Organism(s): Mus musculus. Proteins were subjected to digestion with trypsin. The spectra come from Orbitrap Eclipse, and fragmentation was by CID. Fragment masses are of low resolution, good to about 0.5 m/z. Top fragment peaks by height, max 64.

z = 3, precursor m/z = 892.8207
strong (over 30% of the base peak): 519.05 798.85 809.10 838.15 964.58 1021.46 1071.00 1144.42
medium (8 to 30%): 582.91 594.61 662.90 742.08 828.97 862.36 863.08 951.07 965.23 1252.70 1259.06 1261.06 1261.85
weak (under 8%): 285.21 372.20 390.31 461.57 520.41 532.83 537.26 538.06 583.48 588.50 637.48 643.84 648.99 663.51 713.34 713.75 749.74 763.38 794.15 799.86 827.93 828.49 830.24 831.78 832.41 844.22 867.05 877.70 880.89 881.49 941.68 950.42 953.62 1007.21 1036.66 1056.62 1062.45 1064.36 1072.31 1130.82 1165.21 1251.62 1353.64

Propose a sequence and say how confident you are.
  [TMTpro]-K[TMTpro]LADQC[Carbamidomethyl]TGLQGFLVFHSF (confidence 99%)

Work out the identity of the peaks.
y3-H2O = 372.20, y3 = 390.31, b4++ = 519.05, y4 = 537.26, b5++ = 582.91, b6++ = 662.90, b8++ = 742.08, b9++ = 798.85, b16+++ = 809.10, b17+++ = 838.15, b10++ = 862.36, y8 = 953.62, b12++ = 964.58, b13++ = 1021.46, b4 = 1036.66, b14++ = 1071.00, b15++ = 1144.42, y11 = 1251.62

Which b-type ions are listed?
b4, b5, b6, b8, b9, b10, b12, b13, b14, b15, b16 and b17.